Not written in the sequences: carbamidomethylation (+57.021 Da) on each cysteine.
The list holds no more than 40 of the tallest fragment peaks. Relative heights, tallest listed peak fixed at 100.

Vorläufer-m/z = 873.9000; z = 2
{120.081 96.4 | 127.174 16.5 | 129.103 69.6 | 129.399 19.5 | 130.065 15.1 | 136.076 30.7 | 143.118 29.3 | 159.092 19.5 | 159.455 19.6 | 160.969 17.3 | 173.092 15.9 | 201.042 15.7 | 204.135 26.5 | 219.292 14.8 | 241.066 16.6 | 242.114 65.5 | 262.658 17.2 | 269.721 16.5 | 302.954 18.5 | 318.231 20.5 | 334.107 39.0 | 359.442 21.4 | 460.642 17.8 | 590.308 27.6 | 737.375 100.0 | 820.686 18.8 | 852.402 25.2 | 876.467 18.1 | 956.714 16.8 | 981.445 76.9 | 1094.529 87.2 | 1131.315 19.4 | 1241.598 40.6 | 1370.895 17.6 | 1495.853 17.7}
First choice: ATSMDFIEDFGNIMR
ID confidence: 99%
Mods: none | Elemental formula: C75H115N19O25S2 | Explained intensity: 52% | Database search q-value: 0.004 | Observed mass: 1745.785 Da | Specificity: one end was not made by the enzyme | Order not shown by the fragments: A1-T2, S3-D5, G11-R15
Fragment assignments:
{120.081 96.4 <F immonium> | 127.174 16.5 <?> | 129.103 69.6 <?> | 129.399 19.5 <?> | 130.065 15.1 <?> | 136.076 30.7 <?> | 143.118 29.3 <?> | 159.092 19.5 <?> | 159.455 19.6 <?> | 160.969 17.3 <?> | 173.092 15.9 <b2> | 201.042 15.7 <?> | 204.135 26.5 <?> | 219.292 14.8 <?> | 241.066 16.6 <?> | 242.114 65.5 <b3-H2O> | 262.658 17.2 <?> | 269.721 16.5 <?> | 302.954 18.5 <?> | 318.231 20.5 <?> | 334.107 39.0 <int SMD> | 359.442 21.4 <?> | 460.642 17.8 <?> | 590.308 27.6 <y5> | 737.375 100.0 <y6> | 820.686 18.8 <?> | 852.402 25.2 <y7> | 876.467 18.1 <?> | 956.714 16.8 <?> | 981.445 76.9 <y8> | 1094.529 87.2 <y9> | 1131.315 19.4 <?> | 1241.598 40.6 <y10> | 1370.895 17.6 <?> | 1495.853 17.7 <?>}

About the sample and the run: Enzymatic digestion was performed using trypsin. The peptides were measured on Q Exactive.